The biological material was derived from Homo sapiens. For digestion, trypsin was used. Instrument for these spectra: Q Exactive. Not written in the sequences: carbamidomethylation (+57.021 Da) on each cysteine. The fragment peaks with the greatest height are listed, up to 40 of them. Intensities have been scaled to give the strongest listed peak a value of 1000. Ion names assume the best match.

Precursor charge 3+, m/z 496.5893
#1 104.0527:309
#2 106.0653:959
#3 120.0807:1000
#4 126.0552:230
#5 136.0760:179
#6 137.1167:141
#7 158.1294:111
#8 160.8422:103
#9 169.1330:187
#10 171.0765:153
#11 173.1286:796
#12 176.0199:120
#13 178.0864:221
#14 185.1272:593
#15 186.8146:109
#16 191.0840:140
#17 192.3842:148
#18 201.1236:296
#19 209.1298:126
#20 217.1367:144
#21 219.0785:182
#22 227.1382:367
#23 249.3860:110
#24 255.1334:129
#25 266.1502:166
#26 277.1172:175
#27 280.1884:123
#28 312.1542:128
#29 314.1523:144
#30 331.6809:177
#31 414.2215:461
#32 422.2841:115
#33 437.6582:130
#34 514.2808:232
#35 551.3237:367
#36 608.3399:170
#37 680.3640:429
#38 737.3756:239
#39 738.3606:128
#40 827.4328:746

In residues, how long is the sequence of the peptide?
12 amino acid residues.

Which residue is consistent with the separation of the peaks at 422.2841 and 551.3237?
Taking the difference yields 129.0396, in agreement with glutamate (E), residue mass 129.0426.

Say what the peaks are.
185.1272 (y(1) +R[+10.0083]); 422.2841 (y(3) +TK[+8.0142]); 551.3237 (y(4) +E); 680.3640 (y(5) +E); 827.4328 (y(6) +F); 414.2215 (y(6)(2+)); 514.2808 (y(8)(2+) +SL); 331.6809 (y(5)-H2O(2+)); 312.1542 (b(3)-H2O); 173.1286 (int. SL-CO); 191.0840 (int. MS-CO); 201.1236 (int. SL); 219.0785 (int. MS); 277.1172 (int. FE); 104.0527 (M immonium); 120.0807 (F immonium)

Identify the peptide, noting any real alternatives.
1. ESLMSLFEETK[+8.0142]R[+10.0083], probability 99%

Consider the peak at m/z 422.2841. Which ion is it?
m/z: 422.2841 | Ion: y(3) | Description: the last 3 residues (TKR), charge 1+

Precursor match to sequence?
The mass error is +0.3 ppm, as the calculated m/z is 496.5892.

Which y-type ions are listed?
y1, y3, y4, y5, y6 and y8.

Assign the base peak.
That peak, m/z 120.0807, is F immonium: the immonium ion of phenylalanine.